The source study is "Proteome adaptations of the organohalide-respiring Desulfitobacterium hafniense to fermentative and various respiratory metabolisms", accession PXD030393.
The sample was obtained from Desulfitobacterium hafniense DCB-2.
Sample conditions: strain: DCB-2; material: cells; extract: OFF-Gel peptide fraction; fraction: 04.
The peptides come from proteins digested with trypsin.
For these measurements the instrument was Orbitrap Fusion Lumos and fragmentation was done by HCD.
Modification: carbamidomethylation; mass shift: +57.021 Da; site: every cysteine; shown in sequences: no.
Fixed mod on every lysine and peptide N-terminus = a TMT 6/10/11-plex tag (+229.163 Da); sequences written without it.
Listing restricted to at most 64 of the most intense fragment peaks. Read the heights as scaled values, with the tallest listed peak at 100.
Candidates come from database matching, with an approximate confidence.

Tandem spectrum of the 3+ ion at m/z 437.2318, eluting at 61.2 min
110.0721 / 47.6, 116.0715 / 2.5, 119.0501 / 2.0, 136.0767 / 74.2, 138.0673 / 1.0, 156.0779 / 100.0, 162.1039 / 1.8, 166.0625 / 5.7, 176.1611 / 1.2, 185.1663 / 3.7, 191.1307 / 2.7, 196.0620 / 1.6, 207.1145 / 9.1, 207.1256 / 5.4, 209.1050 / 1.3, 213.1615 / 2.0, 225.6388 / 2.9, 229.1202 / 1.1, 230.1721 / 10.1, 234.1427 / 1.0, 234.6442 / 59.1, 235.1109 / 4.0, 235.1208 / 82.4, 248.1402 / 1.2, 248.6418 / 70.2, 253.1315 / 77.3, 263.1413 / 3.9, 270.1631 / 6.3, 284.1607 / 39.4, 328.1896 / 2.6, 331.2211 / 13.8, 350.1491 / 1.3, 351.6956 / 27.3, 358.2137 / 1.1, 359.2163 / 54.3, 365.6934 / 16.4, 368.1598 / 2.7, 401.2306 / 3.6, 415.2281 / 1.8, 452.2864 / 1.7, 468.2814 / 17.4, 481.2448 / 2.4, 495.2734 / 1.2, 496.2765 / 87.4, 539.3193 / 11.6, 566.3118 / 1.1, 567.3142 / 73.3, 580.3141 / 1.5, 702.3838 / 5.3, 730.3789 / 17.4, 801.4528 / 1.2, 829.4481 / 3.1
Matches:
#1 EHAYVLDPH [0.99]
PTMs: only the fixed ones
Error: +5.4 ppm
Intensity explained: 87%
Source protein: Threonine synthase (Dhaf_3053, B8G015)
Organism: Desulfitobacterium hafniense
Residues whose order the peaks leave open: none
Assignments: 110.07 Imm-H; 136.08 Imm-Y; 138.07 y1-18; 156.08 y1; 185.17 internal-VL-28; 207.11 internal-AY-28; 209.11 internal-HA; 213.16 internal-VL; 229.12 internal-LD; 230.17 whole tag; 235.11 internal-AY; 235.12 y2-18; 248.64 b2^2+; 253.13 y2; 263.14 internal-YV; 284.16 b3^2+; 328.19 internal-VLD; 331.22 a1; 350.15 y3-18; 359.22 b1; 365.69 b4^2+; 368.16 y3; 415.23 b5^2+; 468.28 a2; 481.24 y4; 496.28 b2; 539.32 a3; 567.31 b3; 580.31 y5; 702.38 a4; 730.38 b4; 801.45 a5; 829.45 b5